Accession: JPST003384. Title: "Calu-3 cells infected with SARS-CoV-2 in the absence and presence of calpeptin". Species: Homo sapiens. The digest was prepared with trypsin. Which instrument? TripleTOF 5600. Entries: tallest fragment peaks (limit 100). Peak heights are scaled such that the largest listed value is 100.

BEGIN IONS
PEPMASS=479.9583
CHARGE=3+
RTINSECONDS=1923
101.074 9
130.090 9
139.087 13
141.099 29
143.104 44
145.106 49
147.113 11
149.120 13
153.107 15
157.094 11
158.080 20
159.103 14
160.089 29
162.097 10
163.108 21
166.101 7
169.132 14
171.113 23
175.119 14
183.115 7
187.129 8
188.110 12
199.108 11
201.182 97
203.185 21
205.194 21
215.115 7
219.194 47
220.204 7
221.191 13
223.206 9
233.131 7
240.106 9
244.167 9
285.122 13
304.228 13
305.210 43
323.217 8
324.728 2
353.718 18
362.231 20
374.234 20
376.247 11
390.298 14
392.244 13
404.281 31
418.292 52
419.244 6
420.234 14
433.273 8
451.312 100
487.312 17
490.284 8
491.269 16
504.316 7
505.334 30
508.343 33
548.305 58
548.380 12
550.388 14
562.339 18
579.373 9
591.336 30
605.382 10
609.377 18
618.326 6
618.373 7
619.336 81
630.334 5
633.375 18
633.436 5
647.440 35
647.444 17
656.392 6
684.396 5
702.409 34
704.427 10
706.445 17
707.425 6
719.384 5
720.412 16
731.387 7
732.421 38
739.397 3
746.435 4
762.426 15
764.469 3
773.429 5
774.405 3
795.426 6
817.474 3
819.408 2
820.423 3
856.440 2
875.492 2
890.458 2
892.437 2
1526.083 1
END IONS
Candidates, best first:
#1 (+304.21)-GEGALPTGK(+304.21), probability 0.90
Modified residues: an iTRAQ 8-plex tag on the N-terminus and an iTRAQ 8-plex tag on K9 | Monoisotopic mass: 1436.8449 Da | Error: +5.7 ppm | Matched intensity: 28% | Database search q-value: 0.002 | Protein's organism: Homo sapiens | Precursor neutral mass: 1436.853 Da | Residues the ladder does not order: none
Peak identities: cleaved tag 305.210, y4++ 353.718, b1 362.231, y1 451.312, b2 491.269, y2 508.343, b3 548.305, a4 591.336, y3 609.377, b4 619.336, y4 706.445, b5 732.421